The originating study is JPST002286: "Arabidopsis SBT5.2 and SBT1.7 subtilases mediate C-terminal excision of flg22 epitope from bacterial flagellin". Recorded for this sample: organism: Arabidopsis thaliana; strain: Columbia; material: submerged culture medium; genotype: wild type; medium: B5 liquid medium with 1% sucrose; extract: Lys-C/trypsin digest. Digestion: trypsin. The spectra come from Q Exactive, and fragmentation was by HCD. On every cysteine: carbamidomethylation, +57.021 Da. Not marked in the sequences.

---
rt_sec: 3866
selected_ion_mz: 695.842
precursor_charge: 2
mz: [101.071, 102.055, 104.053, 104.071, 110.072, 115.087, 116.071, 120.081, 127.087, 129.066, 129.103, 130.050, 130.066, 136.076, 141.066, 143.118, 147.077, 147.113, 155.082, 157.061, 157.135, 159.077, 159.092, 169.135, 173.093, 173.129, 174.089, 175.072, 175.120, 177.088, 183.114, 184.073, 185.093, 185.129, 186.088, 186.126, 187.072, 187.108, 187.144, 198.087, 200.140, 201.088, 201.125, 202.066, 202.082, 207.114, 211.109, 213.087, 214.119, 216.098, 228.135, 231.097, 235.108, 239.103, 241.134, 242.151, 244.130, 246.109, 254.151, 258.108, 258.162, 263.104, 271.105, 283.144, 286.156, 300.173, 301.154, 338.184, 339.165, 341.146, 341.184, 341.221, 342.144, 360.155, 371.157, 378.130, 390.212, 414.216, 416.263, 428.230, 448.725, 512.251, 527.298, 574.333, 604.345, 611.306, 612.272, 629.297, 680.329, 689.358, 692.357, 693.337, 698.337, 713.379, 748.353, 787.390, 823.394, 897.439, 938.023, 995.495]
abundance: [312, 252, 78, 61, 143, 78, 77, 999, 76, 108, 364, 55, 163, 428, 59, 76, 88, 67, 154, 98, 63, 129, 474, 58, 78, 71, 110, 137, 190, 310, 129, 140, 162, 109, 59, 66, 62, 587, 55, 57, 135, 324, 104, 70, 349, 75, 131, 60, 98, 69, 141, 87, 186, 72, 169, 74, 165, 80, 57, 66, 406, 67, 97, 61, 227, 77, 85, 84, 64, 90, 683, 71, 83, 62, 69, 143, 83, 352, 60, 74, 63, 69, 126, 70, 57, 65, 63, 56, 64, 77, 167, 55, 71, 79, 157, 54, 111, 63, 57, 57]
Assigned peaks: 101.071 immonium Q, 159.077 y2-H2O, 159.092 immonium W, 177.088 y2, 246.109 y3-H2O, 258.162 a2, 286.156 b2, 360.155 y4-H2O, 414.216 b3, 527.298 b4, 713.379 b5, 897.439 b7-NH3
Best match: WVQLWNSVNSSA (probable)
Modifications: none | Molecular formula: C63H91N17O19 | Bonds covered: 5 of 11 | Neutral mass: 1389.669 Da | Order not shown by the fragments: W1-V2, N6-S10, S11-A12